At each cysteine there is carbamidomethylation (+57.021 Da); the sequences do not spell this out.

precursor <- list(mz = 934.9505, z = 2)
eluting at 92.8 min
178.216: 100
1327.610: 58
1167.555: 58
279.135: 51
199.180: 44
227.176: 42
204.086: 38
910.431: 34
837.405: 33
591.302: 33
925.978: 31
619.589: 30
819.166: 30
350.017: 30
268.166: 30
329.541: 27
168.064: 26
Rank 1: LLSDLCGTVMSTTDVEK
Reliability: 90%
Theoretical neutral mass: 1867.8907 Da
Precursor mass error: -2.3 ppm
Intensity explained: 39%
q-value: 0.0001
Protein: Programmed cell death protein 4 (PDCD4, Q53EL6)
Taxon: Homo sapiens
Neutral mass: 1867.886 Da
Order not shown by the fragments: S3-L5, G7-V9, M10-T12, T13-K17
Explained peaks:
178.216: 100 (?)
1327.610: 58 (y12)
1167.555: 58 (y11)
279.135: 51 (?)
199.180: 44 (a2)
227.176: 42 (b2)
204.086: 38 (?)
910.431: 34 (y8)
837.405: 33 (?)
591.302: 33 (y5)
925.978: 31 (?)
619.589: 30 (?)
819.166: 30 (?)
350.017: 30 (?)
268.166: 30 (?)
329.541: 27 (?)
168.064: 26 (?)

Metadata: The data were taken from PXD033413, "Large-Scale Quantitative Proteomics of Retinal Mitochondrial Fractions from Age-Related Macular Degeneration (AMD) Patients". Species: Homo sapiens. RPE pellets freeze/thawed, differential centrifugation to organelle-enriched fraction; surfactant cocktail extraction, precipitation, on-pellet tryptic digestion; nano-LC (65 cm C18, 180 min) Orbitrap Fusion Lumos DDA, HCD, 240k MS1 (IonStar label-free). The sample: material: retinal pigment epithelium, organelle-enriched fraction; clinical group: no AMD (Minnesota Grading System stage 1). Proteolysis: trypsin. The instrument used was Orbitrap Fusion Lumos.